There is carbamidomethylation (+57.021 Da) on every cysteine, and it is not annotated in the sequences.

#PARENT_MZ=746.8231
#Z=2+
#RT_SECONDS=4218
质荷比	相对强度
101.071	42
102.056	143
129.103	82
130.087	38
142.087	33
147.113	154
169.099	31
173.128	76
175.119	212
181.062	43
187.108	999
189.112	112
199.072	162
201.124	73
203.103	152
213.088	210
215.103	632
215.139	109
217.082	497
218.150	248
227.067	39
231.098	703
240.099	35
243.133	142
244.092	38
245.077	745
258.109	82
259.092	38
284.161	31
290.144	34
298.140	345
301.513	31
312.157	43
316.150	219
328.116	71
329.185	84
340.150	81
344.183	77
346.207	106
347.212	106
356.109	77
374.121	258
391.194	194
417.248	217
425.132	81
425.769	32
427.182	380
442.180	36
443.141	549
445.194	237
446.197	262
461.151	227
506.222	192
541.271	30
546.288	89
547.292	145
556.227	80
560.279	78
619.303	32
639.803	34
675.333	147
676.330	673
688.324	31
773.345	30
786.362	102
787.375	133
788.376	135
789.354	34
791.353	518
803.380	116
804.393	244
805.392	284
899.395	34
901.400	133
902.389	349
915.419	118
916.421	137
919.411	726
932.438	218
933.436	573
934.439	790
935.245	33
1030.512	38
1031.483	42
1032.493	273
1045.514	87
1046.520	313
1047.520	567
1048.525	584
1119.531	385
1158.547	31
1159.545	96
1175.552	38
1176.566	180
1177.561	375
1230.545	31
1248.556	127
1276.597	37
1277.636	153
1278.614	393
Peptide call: DEESIQDGLDTDR
Confidence in the match: firm, 99%
Explained intensity: 34% | Backbone bonds with an ion: 11 of 12 | Protein's organism: Gallus gallus
Assigned peaks:
m/z 101.07: imm(Q)
m/z 102.06: imm(E)
m/z 175.12: y1
m/z 217.08: a2
m/z 227.07: b2-H2O
m/z 245.08: b2
m/z 290.14: y2
m/z 329.19: int SIQ
m/z 356.11: b3-H2O
m/z 374.12: b3
m/z 391.19: y3
m/z 443.14: b4-H2O
m/z 461.15: b4
m/z 506.22: y4
m/z 556.23: b5-H2O
m/z 619.30: y5
m/z 676.33: y6
m/z 773.35: y7-H2O
m/z 791.35: y7
m/z 901.40: y8-H2O
m/z 902.39: y8-NH3
m/z 919.41: y8
m/z 1032.49: y9
m/z 1119.53: y10
m/z 1230.55: y11-H2O
m/z 1248.56: y11
Probable second peptide in the scan: DVTEIEQEEAQAK/2 at m/z 745.35, with y1 147.11, b2 215.10, y2 218.15, b3 316.15, y3 346.21, y4 417.25, b4 445.19, y5 546.29, y6 675.33, y8 932.44, y9 1045.51

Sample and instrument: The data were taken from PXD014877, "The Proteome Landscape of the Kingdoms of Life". Experimental condition: organism: Gallus gallus; fraction: high-pH fraction 7. Digestion: trypsin. The instrument was Q Exactive, and the fragmentation method was HCD.